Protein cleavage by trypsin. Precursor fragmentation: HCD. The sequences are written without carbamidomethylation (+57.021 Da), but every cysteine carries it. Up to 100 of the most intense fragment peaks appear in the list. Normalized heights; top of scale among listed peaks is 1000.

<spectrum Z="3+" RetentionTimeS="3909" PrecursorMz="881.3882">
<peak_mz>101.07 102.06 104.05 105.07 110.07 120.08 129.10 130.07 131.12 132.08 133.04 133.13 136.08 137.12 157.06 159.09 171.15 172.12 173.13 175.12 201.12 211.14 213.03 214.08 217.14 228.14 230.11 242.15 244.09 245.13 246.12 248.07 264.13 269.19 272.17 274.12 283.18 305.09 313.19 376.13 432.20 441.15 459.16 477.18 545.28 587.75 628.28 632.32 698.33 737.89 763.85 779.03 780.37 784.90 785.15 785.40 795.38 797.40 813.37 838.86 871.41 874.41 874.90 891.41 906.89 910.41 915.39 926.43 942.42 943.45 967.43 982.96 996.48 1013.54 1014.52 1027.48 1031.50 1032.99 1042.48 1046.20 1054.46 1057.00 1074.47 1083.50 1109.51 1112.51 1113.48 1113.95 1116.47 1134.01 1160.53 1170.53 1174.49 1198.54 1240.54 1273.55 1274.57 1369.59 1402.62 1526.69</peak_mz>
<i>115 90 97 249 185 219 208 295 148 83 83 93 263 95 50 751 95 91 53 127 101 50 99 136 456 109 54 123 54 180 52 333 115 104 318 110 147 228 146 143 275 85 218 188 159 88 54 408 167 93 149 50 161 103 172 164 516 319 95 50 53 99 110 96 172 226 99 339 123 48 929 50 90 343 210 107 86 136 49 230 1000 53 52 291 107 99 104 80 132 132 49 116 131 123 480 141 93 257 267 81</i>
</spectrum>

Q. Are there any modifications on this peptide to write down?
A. Nope.

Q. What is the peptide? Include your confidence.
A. SCGATPGKNWDVEWSGDYSLCPR
ID confidence: 99%

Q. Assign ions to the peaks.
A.
m/z 102.06: immonium E
m/z 133.04: immonium C(cam)
m/z 136.08: immonium Y
m/z 159.09: immonium W
m/z 173.13: int SL-CO
m/z 175.12: y1
m/z 201.12: int SL
m/z 230.11: int GAT
m/z 246.12: int WS-CO
m/z 248.07: b2
m/z 272.17: y2
m/z 274.12: int WS
m/z 283.18: int PGK
m/z 305.09: b3
m/z 376.13: b4
m/z 432.20: y3
m/z 459.16: b5-H2O
m/z 477.18: b5
m/z 545.28: y4
m/z 587.75: b11 2+
m/z 628.28: b12-H2O 2+
m/z 632.32: y5
m/z 795.38: y6
m/z 910.41: y7
m/z 915.39: b17-H2O 2+
m/z 967.43: y8
m/z 1054.46: y9
m/z 1074.47: y18-H2O 2+
m/z 1083.50: y18 2+
m/z 1134.01: y19 2+
m/z 1160.53: y20-H2O 2+
m/z 1174.49: b11
m/z 1240.54: y10
m/z 1273.55: b12
m/z 1369.59: y11
m/z 1402.62: b13

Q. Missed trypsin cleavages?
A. Missed sites: 1, after K8.

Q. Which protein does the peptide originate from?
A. Histone-lysine N-methyltransferase 2B (KMT2B, Q9UMN6), residues 1305 to 1327.

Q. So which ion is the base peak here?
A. Assignment for m/z 1054.46: y9, i.e. the last 9 residues (SGDYSLCPR), charge 1+.